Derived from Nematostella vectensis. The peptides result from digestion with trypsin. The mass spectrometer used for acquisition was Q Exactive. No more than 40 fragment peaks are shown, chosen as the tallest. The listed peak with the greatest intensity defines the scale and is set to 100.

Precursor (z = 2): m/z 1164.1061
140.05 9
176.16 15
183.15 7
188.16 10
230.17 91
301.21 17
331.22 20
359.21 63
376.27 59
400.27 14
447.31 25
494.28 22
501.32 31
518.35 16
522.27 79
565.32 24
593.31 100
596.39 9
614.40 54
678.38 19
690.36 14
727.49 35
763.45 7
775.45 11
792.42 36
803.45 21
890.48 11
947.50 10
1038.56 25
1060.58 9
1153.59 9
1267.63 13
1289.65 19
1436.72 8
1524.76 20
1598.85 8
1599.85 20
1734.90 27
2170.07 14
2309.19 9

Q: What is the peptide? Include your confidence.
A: (+229.16)-EYAPISGLNDFVNC(+57.02)AAK(+229.16)
Certainty: confident, 99%

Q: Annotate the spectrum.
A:
- 376.27: y1
- 447.31: y2
- 518.35: y3
- 678.38: y4
- 792.42: y5
- 1038.56: y7
- 1153.59: y8
- 1267.63: y9
- 1524.76: y12
- 1734.90: y14
- 359.21: b1
- 522.27: b2
- 593.31: b3
- 690.36: b4
- 803.45: b5
- 890.48: b6
- 947.50: b7
- 1060.58: b8
- 1289.65: b10
- 1436.72: b11
- 501.32: y3-NH3
- 331.22: a1
- 494.28: a2
- 565.32: a3
- 775.45: a5
- 230.17: tag ion

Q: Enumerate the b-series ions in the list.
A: b1, b2, b3, b4, b5, b6, b7, b8, b10 and b11.

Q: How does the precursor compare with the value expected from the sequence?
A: The calculated m/z is 1164.1089, so the error is -2.4 ppm.